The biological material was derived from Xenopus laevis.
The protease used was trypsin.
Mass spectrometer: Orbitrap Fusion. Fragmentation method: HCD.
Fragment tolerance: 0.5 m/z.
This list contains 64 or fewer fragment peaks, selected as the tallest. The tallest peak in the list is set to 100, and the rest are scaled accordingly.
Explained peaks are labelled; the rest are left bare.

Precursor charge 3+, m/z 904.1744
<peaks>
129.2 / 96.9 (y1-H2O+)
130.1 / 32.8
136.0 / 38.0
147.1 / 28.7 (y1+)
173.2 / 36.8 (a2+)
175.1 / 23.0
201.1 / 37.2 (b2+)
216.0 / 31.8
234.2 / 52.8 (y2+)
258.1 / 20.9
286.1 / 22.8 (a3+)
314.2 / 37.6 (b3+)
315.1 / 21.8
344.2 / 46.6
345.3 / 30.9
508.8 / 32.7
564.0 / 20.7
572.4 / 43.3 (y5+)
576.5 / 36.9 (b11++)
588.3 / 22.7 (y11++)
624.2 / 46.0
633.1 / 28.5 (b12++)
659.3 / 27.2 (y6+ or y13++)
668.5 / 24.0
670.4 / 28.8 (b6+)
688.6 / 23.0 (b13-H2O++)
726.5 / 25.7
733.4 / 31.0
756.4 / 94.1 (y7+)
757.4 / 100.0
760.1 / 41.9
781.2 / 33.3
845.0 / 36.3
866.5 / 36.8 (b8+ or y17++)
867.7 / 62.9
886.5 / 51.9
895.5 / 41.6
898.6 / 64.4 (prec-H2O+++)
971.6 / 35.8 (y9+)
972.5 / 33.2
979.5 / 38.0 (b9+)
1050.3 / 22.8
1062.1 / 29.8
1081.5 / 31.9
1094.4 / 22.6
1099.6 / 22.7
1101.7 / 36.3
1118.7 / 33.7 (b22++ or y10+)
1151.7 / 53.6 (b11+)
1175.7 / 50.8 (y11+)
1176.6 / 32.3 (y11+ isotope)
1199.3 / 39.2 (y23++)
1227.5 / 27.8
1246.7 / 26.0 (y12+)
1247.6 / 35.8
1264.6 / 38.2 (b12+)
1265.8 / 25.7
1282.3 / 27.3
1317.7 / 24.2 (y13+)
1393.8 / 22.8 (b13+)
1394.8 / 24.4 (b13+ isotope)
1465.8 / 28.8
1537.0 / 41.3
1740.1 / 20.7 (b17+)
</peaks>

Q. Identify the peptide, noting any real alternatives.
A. SLLLSRPVLDGLEAAGFSKPSPIQSK
Reliability: confident, 99%
Next best: n/a

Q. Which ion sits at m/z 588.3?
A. mz=588.3; ion=y11++; description=the last 11 residues (GFSKPSPIQSK), charge 2+

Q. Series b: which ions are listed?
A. b2, b3, b6, b9, b11, b12, b13 and b17.

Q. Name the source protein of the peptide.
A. RNA helicase (ddx20.L, A0A1L8HF67), residues 27 to 52.